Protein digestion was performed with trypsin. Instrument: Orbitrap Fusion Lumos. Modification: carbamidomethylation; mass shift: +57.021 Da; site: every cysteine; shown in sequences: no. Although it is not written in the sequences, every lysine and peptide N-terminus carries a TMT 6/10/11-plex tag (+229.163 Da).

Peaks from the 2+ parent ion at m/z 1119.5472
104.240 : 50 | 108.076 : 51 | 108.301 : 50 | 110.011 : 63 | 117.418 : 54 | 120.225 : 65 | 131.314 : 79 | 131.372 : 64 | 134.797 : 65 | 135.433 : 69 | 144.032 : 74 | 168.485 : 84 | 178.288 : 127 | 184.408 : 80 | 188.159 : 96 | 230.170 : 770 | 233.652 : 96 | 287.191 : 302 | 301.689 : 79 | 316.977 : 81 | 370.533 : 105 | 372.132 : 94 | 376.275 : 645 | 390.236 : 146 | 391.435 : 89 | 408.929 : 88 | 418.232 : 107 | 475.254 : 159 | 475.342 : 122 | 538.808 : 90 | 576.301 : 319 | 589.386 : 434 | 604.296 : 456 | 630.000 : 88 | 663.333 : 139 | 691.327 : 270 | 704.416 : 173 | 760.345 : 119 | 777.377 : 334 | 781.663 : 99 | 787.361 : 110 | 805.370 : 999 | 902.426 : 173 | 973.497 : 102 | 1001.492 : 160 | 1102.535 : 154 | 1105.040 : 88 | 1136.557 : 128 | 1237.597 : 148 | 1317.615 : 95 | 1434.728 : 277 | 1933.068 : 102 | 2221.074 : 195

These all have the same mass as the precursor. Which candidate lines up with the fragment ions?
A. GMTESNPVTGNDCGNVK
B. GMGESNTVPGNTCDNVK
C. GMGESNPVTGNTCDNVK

The answer is GMGESNPVTGNTCDNVK, option C. Matched b and y ions: 6 for A, 12 for B and 15 for C.

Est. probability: 99%
Assigned peaks:
mz,ion
230.170,intact tag
287.191,b1
376.275,y1
390.236,a2
418.232,b2
475.254,b3
475.342,y2
576.301,a4
589.386,y3
604.296,b4
663.333,a5
691.327,b5
704.416,y4
777.377,a6
787.361,b6-H2O
805.370,b6
902.426,b7
973.497,a8
1001.492,b8
1102.535,b9
1136.557,y8
1237.597,y9